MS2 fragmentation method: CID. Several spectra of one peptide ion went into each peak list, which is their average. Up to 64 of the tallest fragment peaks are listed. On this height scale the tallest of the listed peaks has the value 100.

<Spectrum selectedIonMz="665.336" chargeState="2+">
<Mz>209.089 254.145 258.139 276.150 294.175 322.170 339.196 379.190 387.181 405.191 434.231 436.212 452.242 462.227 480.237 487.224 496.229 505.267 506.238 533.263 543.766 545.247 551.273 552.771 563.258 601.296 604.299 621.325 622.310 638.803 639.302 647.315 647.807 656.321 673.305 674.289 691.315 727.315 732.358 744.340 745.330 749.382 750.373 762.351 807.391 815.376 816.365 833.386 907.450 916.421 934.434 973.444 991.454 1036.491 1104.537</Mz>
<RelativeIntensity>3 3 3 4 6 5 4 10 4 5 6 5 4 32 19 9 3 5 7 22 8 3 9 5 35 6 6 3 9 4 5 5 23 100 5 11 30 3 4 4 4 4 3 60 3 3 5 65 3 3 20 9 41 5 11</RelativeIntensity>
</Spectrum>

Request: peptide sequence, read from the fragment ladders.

For the precursor at m/z 665.336 in charge state 2+, the neutral mass is 1328.657 Da.

y ions in order from the C-terminus, measured from water plus a proton (19.018):
y2 276.150: +257.132 = tentatively A + W, or E + K, or R + T, order unknown
y3 405.191: +129.041 = E
y4 506.238: +101.047 = T
y5 563.258: +57.020 = G
y6 691.315: +128.057 = Q
y7 762.351: +71.036 = A
y8 833.386: +71.035 = A
y9 934.434: +101.048 = T
y10 991.454: +57.020 = G
y11 1104.537: +113.083 = L/I
Going from the last y ion to the whole peptide (MH+): 225.13 = tentatively P + Q, order unknown

Sequence with mass gaps: [225.13 Da]LGTAAQGTE[257.132 Da]. L stands for leucine or isoleucine, which have the same mass.

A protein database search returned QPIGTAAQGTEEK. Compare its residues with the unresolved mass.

- QP: calculated 225.111, observed 225.13
- EK: calculated 257.138, observed 257.132
Total: 1328.657 Da calculated, 1328.657 Da from the precursor.

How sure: 99%
Annotated peaks:
ion	m/z
b2-NH3	209.089
y2-H2O	258.139
y2	276.150
b3-NH3	322.170
b3	339.196
b4-NH3	379.190
y3-H2O	387.181
y3	405.191
b5-NH3	480.237
y10-H2O^2	487.224
y10^2	496.229
y4	506.238
y11-H2O^2	543.766
y5-H2O	545.247
b6-NH3	551.273
y11^2	552.771
y5	563.258
y12^2	601.296
b7-H2O	621.325
b7-NH3	622.310
precursor-H2O^2	656.321
y6-H2O	673.305
y6-NH3	674.289
y6	691.315
y7-H2O	744.340
y7-NH3	745.330
b8-H2O	749.382
b8-NH3	750.373
y7	762.351
b9-NH3	807.391
y8-H2O	815.376
y8-NH3	816.365
y8	833.386
b10-H2O	907.450
y9-H2O	916.421
y9	934.434
y10-H2O	973.444
y10	991.454
b11-H2O	1036.491
y11	1104.537